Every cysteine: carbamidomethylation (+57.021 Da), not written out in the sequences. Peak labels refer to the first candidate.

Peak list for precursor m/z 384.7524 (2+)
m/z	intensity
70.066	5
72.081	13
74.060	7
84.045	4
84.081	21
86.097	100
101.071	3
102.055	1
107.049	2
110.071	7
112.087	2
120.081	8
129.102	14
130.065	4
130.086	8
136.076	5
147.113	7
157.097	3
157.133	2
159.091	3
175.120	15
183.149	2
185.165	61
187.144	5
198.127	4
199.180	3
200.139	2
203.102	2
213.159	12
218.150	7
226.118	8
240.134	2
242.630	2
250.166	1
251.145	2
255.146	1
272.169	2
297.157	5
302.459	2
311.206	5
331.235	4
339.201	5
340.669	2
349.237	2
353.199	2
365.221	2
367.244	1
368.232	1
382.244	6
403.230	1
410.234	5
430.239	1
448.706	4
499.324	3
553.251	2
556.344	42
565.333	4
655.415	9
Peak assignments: {"147.113": "y1", "218.150": "y2", "331.235": "y3", "499.324": "y5", "250.166": "y5(2+)", "556.344": "y6", "655.415": "y7", "213.159": "b2", "129.102": "y1-H2O", "130.086": "y1-NH3", "200.139": "y2-H2O", "185.165": "a2", "157.097": "internal VG", "226.118": "internal GPA", "339.201": "internal GPAL", "70.066": "imm. P", "72.081": "imm. V", "84.081": "imm. K-NH3", "86.097": "imm. L/I"}
Likeliest peptide: IVGPALAK
Confidence: confident, 99%
Not ruled out: none close
Calculated mass: 767.4905 Da
Error: -0.4 ppm
Explained intensity: 71%
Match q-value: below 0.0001
Source protein: Methylglutaconyl-CoA hydratase, mitochondrial (100121877, A0A7M7G5J9)
Protein positions: 189-196
Species: Nasonia vitripennis
Stretches of unproven order: P4-A5

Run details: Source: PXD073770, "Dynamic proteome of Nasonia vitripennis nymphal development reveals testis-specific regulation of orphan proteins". The sample was taken from Nasonia vitripennis. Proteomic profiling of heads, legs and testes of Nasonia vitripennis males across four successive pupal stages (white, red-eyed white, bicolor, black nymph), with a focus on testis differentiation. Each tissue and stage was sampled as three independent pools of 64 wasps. The digestion used trypsin. Tandem mass spectra were obtained on Q Exactive HF.